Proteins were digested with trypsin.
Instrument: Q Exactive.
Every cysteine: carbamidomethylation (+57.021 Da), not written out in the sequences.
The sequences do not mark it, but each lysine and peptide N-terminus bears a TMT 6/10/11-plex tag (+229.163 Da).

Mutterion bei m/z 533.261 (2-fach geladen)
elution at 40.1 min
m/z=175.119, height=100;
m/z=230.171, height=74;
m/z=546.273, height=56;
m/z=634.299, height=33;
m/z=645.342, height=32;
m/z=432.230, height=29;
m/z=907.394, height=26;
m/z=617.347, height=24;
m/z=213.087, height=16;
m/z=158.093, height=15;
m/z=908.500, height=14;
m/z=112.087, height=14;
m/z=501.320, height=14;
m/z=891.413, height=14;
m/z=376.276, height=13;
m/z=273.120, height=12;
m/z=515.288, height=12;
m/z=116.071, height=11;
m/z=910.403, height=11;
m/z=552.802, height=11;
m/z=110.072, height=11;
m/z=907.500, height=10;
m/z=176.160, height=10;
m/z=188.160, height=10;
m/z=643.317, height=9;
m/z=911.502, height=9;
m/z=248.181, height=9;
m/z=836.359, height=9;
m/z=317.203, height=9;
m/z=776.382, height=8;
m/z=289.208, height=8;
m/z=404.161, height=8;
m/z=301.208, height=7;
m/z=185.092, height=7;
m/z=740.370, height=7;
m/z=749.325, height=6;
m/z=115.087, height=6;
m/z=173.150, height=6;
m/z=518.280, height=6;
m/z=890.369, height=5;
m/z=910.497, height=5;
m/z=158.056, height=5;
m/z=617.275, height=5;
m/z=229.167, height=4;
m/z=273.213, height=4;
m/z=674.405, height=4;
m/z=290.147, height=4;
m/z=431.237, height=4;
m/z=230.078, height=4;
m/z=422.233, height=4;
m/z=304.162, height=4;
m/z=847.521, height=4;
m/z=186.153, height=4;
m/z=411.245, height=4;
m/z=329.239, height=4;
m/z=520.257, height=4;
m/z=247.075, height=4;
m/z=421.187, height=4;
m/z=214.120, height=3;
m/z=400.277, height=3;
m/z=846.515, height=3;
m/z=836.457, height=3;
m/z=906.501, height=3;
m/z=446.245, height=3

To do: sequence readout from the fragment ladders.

The precursor ion (m/z 533.261, charge 2+) has a neutral mass of 1064.507 Da.

y series, C-terminal end first, starting from the mass of water plus a proton (19.018):
y1 175.119: +156.101 = R
y2 290.147: +115.028 = D
y3 421.187: +131.040 = M
y4 520.257: +99.070 = V
y5 634.299: +114.042 = N
y6 749.325: +115.026 = D
MH+ exceeds the last y ion by 316.19, corresponding to S with the terminal +229.16

Series: b; read from: N-terminus; start: a proton (1.007):
b1 317.203: +316.196 = S with the terminal +229.16
b2 432.230: +115.027 = D
b3 546.273: +114.043 = N
b4 645.342: +99.069 = V
b5 776.382: +131.040 = M
b6 891.413: +115.031 = D
MH+ less water exceeds the last b ion by 156.09, corresponding to R

So the match is SDNVMDR, and its mass works out to 1064.512 Da.

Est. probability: 0.99
Peaks accounted for: imm R-NH3 112.087 | y1-NH3 158.093 | y1 175.119 | int(NV) 214.120 | int(DN) 230.078 | tag ion 230.171 | int(MD) 247.075 | y2-NH3 273.120 | a1 289.208 | y2 290.147 | b1 317.203 | y3-NH3 404.161 | y3 421.187 | b2 432.230 | a3 518.280 | y4 520.257 | b3 546.273 | y5-NH3 617.275 | a4 617.347 | y5 634.299 | b4 645.342 | y6 749.325 | b5 776.382 | b6 891.413